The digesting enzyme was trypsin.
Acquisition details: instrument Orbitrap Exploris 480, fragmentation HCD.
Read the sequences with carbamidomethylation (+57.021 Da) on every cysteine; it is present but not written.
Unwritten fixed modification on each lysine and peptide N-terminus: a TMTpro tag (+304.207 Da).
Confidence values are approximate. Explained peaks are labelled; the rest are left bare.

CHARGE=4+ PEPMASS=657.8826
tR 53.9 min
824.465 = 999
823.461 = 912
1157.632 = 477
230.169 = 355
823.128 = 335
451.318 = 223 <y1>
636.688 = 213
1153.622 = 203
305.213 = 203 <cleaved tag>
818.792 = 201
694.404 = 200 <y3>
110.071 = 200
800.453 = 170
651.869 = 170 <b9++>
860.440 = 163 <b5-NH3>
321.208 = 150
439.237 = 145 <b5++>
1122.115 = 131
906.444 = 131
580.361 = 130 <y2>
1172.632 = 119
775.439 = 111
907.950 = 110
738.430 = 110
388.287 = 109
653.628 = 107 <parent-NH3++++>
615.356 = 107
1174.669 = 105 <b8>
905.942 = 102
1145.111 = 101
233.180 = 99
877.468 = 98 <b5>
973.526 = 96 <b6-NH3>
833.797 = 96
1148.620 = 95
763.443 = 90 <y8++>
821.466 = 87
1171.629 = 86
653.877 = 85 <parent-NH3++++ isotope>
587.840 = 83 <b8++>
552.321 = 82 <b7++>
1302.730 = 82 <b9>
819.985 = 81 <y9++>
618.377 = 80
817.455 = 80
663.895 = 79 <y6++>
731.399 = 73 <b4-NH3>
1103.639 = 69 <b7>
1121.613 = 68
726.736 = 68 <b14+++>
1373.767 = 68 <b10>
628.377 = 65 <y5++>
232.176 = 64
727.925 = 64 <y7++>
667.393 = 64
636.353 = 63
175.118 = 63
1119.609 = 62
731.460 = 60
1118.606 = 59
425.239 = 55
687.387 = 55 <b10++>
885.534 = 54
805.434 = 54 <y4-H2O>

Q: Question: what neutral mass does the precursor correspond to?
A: The value is 2627.501 Da, the product of (m/z − 1.00728) and 4.

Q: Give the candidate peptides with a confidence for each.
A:
1) ASREEILAQAKENEK | high, 99%

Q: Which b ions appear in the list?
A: b5, b7, b8, b9, b10 and b14.

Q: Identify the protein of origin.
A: Myosin-9 (MYH9, P35579), residues 1659 to 1673.

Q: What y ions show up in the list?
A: y1, y2, y3, y5, y6, y7, y8 and y9.